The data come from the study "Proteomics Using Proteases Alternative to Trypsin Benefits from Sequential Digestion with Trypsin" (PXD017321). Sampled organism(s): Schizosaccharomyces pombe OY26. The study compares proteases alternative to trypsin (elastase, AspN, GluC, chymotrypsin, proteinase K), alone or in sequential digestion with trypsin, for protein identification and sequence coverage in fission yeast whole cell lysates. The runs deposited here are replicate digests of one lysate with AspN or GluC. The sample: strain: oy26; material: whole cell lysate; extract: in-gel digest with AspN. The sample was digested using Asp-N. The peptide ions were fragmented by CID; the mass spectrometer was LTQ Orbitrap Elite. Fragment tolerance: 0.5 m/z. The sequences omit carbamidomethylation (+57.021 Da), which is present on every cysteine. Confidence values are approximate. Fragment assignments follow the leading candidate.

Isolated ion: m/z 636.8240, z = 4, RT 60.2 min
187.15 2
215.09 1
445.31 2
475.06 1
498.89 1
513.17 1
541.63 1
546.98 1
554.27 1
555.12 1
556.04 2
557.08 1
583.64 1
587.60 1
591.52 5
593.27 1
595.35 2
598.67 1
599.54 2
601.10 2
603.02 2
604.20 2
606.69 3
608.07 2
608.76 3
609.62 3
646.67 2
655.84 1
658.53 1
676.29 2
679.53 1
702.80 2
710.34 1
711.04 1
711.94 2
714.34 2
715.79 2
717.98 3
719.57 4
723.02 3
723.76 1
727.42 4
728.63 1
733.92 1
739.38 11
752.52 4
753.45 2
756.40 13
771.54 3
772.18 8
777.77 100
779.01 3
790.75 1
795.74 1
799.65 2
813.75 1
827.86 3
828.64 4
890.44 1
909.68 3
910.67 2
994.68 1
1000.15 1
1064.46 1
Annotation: 556.04 [y_9++], 591.52 [y_10++], 719.57 [y_12++], 827.86 [y_14++], 909.68 [y_15++], 606.69 [y_15+++], 739.38 [y_19+++], 777.77 [y_20+++], 727.42 [b_7], 717.98 [b_13++]
Match: DVDARVAYGCQQAYKM(ox)NILKKG
Assignment confidence: 0.99
Elemental formula: C109H178N32O34S2 | Monoisotopic mass: 2543.2625 Da | Bonds covered: 7 of 21 | Organism: Schizosaccharomyces pombe | Residues the ladder does not order: D1-V2, A4-A7, G9-C10, Y14-G22